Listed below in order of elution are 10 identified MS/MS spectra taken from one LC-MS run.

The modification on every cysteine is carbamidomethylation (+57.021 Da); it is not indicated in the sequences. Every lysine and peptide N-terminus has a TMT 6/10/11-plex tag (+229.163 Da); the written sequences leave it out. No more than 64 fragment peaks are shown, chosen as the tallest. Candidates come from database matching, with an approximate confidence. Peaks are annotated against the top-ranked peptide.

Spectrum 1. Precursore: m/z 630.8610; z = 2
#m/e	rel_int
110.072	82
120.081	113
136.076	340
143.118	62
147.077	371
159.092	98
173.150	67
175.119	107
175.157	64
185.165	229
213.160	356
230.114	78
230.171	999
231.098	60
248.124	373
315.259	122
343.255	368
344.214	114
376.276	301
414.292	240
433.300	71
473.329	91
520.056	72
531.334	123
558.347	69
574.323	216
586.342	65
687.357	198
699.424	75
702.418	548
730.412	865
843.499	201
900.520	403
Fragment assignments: y1 +Q at 147.077 | y2 +T at 248.124 | b1 +L at 343.255 | b2 +A at 414.292 | b3 +C at 574.323 | b5 +GV at 730.412 | b6 +I at 843.499 | b7 +G at 900.520 | y2-H2O at 230.114 | y2-NH3 at 231.098 | a1 at 315.259 | a5 at 702.418 | int. VI-CO at 185.165 | int. VI at 213.160 | whole tag at 230.171
Call: LACGVIGITQ (secure, 99%)
Precursor error: -2.9 ppm

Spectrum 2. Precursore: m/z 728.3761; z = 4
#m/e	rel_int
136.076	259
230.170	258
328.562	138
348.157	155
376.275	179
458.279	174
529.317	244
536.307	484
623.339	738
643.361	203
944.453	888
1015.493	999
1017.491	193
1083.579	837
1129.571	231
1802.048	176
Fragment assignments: y1 +K at 376.275 | y2 +C at 536.307 | y3 +S at 623.339 | y7 at 1083.579 | b2 +EV at 458.279 | b3 +A at 529.317 | b4 +N at 643.361 | b7 +EGD at 944.453 | b8 +A at 1015.493 | int. PSY at 348.157 | imm. Y at 136.076 | whole tag at 230.170
Call: EVANEGDALVAGGVSQTPSYLSCK (probable, 90%)
Precursor error: -3.2 ppm

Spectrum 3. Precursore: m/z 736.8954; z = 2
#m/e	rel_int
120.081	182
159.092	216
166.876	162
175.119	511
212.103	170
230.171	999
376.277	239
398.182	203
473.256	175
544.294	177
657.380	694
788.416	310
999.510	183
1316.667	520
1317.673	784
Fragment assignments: y1 +R at 175.119 | b2 +EN at 473.256 | b3 +A at 544.294 | b4 +L at 657.380 | b5 +M at 788.416 | b7 +PN at 999.510 | int. PN at 212.103 | int. PNW at 398.182 | imm. W at 159.092 | whole tag at 230.171
Call: ENALMPNWLR (secure, 99%)
Precursor error: -3.1 ppm

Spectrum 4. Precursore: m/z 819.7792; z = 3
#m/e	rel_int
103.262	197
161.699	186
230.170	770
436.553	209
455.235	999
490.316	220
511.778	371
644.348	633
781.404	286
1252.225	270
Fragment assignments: y2 +NK at 490.316 | b4 at 644.348 | b5 +H at 781.404 | b6 2+ +Q at 455.235 | b7 2+ +L at 511.778 | whole tag at 230.170
Call: LEGDHQLIQESLIFDNK (probable, 90%)
Precursor error: -6.5 ppm

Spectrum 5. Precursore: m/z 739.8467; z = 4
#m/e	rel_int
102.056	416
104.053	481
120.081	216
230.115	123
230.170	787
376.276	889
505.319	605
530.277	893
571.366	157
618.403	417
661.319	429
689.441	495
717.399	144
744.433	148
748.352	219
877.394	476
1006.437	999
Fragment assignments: y1 +K at 376.276 | y2 +E at 505.319 | y3 +L at 618.403 | y4 +A at 689.441 | b3 +NAD at 530.277 | b4 +M at 661.319 | b5 +S at 748.352 | b6 +E at 877.394 | b7 +E at 1006.437 | int. TQ at 230.115 | imm. E at 102.056 | imm. M at 104.053 | whole tag at 230.170
Call: NADMSEEMQQDAVECATQALEK (probable, 90%)
Precursor error: -3.0 ppm

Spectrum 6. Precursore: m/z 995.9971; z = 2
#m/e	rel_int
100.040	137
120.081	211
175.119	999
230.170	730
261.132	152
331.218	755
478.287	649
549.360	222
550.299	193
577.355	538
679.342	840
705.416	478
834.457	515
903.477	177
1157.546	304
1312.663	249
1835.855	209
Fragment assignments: y1 +R at 175.119 | y4 +FVE at 550.299 | y5 +E at 679.342 | y9 at 1157.546 | b1 +T at 331.218 | b2 +F at 478.287 | b3 +V at 577.355 | b4 +Q at 705.416 | b5 +E at 834.457 | b9 at 1312.663 | b6-H2O at 903.477 | a3 at 549.360 | imm. F at 120.081 | whole tag at 230.170
Call: TFVQESIYDEFVER (secure, 99%)
Precursor error: -4.5 ppm

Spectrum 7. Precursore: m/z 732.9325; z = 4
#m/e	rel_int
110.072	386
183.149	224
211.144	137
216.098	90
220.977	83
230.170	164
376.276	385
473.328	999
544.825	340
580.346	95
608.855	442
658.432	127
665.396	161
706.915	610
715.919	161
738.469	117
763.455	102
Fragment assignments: y1 +K at 376.276 | y2 +P at 473.328 | b5 at 738.469 | b9 2+ at 544.825 | b10 2+ +A at 580.346 | b11 2+ +G at 608.855 | b12 2+ +I at 665.396 | b13 2+ +T at 715.919 | b13-H2O 2+ at 706.915 | b14-H2O 2+ at 763.455 | int. IP-CO at 183.149 | int. IP at 211.144 | int. SQ at 216.098 | imm. H at 110.072 | whole tag at 230.170
Call: VNVPVVGGHAGITIIPLISQCTPK (probable, 90%)
Precursor error: -0.9 ppm

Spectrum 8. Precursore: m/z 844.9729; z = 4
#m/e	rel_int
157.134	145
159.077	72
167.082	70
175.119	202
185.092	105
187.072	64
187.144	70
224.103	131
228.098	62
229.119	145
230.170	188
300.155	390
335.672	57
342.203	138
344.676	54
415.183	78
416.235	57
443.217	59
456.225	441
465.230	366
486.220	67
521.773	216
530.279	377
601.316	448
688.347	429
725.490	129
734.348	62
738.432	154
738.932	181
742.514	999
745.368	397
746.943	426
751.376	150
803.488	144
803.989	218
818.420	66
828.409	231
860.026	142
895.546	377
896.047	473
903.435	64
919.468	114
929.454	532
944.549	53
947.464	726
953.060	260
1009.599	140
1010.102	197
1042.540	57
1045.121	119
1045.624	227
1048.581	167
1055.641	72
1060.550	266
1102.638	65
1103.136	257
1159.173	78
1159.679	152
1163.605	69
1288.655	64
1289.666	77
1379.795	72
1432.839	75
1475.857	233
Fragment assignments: y1 +R at 175.119 | y4 +KPL at 742.514 | y7 +PTD at 1055.641 | y11 2+ at 746.943 | y12 2+ +L at 803.488 | y13 2+ +I at 860.026 | y14 2+ +A at 895.546 | y15 2+ +D at 953.060 | y16 2+ +L at 1009.599 | y17 2+ +A at 1045.121 | y18 2+ +D at 1102.638 | y19 2+ +L at 1159.173 | b2 +EG at 416.235 | b3 +N at 530.279 | b4 +A at 601.316 | b5 +S at 688.347 | b6 +G at 745.368 | b8 +TT at 947.464 | b9 +L at 1060.550 | b11 +LD at 1288.655 | y4-NH3 at 725.490 | y11-NH3 at 1475.857 | y11-NH3 2+ at 738.432 | y15-NH3 2+ at 944.549 | y24-H2O 2+ at 1379.795 | b7-H2O at 828.409 | b8-H2O at 929.454 | b9-H2O at 1042.540 | a8 at 919.468 | int. AS at 159.077 | int. PS-H2O at 167.082 | int. PS at 185.092 | int. DA at 187.072 | int. LD at 229.119 | int. LDA at 300.155 | int. LLD at 342.203 | int. DALD at 415.183 | whole tag at 230.170 | y11-NH3 2+ isotope at 738.932 | y12 2+ isotope at 803.989 | y14 2+ isotope at 896.047 | y16 2+ isotope at 1010.102 | y17 2+ isotope at 1045.624 | y19 2+ isotope at 1159.679 | b11 isotope at 1289.666
Call: EGNASGTTLLDALDAILPPSRPTDKPLR (secure, 99%)
Precursor error: -4.2 ppm

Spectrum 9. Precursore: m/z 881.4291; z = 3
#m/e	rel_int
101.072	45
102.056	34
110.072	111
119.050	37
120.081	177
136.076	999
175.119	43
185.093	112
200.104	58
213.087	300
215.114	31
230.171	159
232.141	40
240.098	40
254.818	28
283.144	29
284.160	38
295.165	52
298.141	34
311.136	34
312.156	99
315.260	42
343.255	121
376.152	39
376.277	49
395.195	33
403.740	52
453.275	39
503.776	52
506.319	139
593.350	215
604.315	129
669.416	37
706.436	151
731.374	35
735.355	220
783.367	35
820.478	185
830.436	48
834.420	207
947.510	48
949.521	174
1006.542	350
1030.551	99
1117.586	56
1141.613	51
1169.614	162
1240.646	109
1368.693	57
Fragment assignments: y1 +R at 175.119 | y2 +G at 232.141 | y7 at 731.374 | y8 +V at 830.436 | y10 +SI at 1030.551 | y11 +S at 1117.586 | b4 at 604.315 | y2-NH3 at 215.114 | imm. E at 102.056 | imm. F at 120.081 | whole tag at 230.171
Call: SASEM(+15.99)VLADDNFSSIVAAVEEGR (probable, 90%)
Precursor error: -3.4 ppm

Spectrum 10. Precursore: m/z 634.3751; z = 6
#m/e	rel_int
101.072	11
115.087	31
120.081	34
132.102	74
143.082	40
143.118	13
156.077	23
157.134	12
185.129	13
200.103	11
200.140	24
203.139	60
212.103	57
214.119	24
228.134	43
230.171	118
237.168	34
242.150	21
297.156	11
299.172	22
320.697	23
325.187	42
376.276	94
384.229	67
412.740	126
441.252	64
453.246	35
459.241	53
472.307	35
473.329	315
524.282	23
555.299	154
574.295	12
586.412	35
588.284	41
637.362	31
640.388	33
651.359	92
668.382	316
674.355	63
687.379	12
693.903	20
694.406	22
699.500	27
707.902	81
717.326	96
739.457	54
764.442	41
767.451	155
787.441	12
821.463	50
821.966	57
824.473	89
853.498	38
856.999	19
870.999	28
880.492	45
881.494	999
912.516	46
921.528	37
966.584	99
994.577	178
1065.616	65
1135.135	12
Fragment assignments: y1 +K at 376.276 | y2 +P at 473.329 | y2 2+ at 237.168 | y3 +L at 586.412 | y4 +L at 699.500 | b2 +ND at 459.241 | b3 +E at 588.284 | b4 +E at 717.326 | b7 2+ +LNK at 651.359 | b8 2+ +L at 707.902 | b9 2+ +L at 764.442 | b11 2+ +GG at 821.463 | b12 2+ +V at 870.999 | b13 2+ +T at 921.528 | b13-H2O 2+ at 912.516 | int. GGV at 214.119 | int. LGG at 228.134 | int. QAV at 299.172 | int. LPN at 325.187 | int. PNIQ at 453.246 | int. PNIQA at 524.282 | imm. Q at 101.072 | whole tag at 230.171 | b11 2+ isotope at 821.966
Call: NDEELNKLLGGVTIAQGGVLPNIQAVLLPK (probable, 90%)
Precursor error: -8.3 ppm

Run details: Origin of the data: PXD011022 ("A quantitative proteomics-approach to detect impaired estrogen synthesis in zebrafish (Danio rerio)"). Sample from Danio rerio. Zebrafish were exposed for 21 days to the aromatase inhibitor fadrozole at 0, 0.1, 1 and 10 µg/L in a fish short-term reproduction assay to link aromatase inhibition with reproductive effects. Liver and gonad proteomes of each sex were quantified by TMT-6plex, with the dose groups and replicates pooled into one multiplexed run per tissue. Sample details: material: liver; time: 21 days exposure. The peptides come from proteins digested with trypsin. The measurements were made on Q Exactive.